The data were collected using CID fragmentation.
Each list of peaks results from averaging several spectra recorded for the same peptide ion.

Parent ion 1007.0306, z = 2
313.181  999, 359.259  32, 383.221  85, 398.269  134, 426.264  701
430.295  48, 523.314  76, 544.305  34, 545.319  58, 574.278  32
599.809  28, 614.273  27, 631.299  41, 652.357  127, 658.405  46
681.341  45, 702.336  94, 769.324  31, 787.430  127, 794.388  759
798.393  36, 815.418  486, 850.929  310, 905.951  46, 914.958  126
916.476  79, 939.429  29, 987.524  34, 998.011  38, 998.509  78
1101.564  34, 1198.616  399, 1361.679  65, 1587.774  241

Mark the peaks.
359.259 (y3), 430.295 (y4), 545.319 (y5), 658.405 (y6), 916.476 (y8), 987.524 (y9), 1101.564 (y10), 1198.616 (y11), 599.809 (y11++), 1361.679 (y12), 681.341 (y12++), 1587.774 (y14), 794.388 (y14++), 850.929 (y15++), 914.958 (y16++), 313.181 (b3), 426.264 (b4), 523.314 (b5), 652.357 (b6), 815.418 (b7), 905.951 (y16-H2O++), 798.393 (b7-NH3), 398.269 (a4), 787.430 (a7), 998.011 (parent-H2O++), 998.509 (parent-NH3++)

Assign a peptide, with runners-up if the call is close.
1. ALQLPEYPNAEELDAVLK	0.99